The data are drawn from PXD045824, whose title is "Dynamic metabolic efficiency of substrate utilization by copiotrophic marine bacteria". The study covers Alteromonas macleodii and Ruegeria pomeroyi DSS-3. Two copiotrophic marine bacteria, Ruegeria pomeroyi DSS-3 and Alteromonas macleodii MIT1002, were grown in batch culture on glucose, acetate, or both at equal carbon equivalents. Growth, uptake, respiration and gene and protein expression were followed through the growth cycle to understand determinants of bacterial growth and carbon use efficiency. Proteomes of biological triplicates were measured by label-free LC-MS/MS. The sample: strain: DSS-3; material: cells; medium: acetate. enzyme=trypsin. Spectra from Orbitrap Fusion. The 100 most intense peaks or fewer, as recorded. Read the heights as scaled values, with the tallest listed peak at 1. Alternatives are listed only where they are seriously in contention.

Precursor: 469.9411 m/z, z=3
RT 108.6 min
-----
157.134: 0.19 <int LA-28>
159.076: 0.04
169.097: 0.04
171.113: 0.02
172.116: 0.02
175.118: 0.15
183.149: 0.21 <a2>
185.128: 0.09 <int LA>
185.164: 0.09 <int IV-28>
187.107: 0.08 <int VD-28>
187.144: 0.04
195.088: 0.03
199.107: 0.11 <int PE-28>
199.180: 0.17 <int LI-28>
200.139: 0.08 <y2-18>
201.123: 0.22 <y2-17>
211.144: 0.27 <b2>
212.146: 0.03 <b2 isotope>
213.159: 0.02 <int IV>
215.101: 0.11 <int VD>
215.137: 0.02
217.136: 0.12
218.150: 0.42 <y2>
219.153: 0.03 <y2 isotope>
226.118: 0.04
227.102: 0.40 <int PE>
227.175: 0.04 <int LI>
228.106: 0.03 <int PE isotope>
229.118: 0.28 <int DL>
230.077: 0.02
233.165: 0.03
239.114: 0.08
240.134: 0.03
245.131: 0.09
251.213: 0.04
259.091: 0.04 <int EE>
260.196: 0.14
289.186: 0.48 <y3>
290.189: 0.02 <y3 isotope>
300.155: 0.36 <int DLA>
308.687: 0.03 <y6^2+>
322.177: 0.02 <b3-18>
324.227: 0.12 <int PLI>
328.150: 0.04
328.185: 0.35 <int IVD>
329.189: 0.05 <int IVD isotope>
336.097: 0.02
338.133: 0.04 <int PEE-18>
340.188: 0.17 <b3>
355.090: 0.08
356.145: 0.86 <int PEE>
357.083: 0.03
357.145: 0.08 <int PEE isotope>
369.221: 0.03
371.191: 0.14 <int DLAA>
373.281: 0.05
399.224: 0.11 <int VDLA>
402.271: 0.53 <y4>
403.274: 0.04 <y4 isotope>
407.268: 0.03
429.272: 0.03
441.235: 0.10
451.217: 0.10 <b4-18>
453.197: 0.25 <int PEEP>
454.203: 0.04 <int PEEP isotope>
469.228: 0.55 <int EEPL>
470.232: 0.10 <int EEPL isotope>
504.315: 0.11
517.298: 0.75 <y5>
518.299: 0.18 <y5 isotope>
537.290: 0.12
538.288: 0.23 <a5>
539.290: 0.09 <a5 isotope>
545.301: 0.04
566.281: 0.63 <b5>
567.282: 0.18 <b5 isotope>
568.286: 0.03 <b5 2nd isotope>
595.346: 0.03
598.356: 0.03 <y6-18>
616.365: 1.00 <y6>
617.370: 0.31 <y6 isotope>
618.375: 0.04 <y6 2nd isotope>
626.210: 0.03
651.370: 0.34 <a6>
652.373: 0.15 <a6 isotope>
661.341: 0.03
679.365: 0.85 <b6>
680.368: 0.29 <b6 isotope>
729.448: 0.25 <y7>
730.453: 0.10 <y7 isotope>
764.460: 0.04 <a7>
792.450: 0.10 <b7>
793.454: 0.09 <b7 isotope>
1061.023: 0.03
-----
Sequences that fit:
1. IPEEPLIVDLAAK	almost certain
Molecular formula: C65H110N14O20 | Monoisotopic mass: 1406.8021 Da | Precursor mass error: -0.4 ppm | Explained intensity: 88% | Cleavages seen: 9 of 12 | Precursor neutral mass: 1406.801 Da | Stretches of unproven order: I1-P2, E4-P5, A12-K13